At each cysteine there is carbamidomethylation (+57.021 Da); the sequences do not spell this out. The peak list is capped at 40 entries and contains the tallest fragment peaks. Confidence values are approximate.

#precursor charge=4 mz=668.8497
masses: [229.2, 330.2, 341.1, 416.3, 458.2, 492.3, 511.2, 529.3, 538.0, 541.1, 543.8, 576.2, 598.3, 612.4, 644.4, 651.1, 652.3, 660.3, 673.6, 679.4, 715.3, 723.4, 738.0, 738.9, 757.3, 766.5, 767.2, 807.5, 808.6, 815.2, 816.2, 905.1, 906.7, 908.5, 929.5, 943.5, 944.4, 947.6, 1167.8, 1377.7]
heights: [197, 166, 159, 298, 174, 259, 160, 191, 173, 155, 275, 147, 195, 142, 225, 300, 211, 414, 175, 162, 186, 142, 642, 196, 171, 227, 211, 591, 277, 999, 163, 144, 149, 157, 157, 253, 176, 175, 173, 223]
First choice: APCTVSVLDTPGPPINFVFEDIRK, probability 0.99
Mods: only the fixed ones | Monoisotopic mass: 2671.3680 Da | Matched intensity: 56% | Backbone bonds with an ion: 10 of 23 | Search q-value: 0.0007 | Protein: Titin (TTN, Q8WZ42) | Species: Homo sapiens
Peaks accounted for:
ion	m/z
y3	416.3
y12³⁺	492.3
b5-H2O	511.2
b5	529.3
y14³⁺	543.8
b6-H2O	598.3
y5	660.3
b7	715.3
y12²⁺	738.0
y13²⁺	766.5
y6	807.5
y6 13C	808.6
y14²⁺	815.2
b9	943.5
b9 13C	944.4
y11	1377.7

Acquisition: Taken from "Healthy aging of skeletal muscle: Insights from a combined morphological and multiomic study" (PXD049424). Derived from Homo sapiens. Sample details: material: skeletal muscle biopsy; clinical group: healthy (no neuromuscular disorder); extract: whole tissue protein lysate, tryptic digest. The proteins were cleaved with trypsin. Spectra were recorded on Orbitrap Fusion Lumos using HCD fragmentation. The fragment scans are low resolution (about ±0.5 m/z).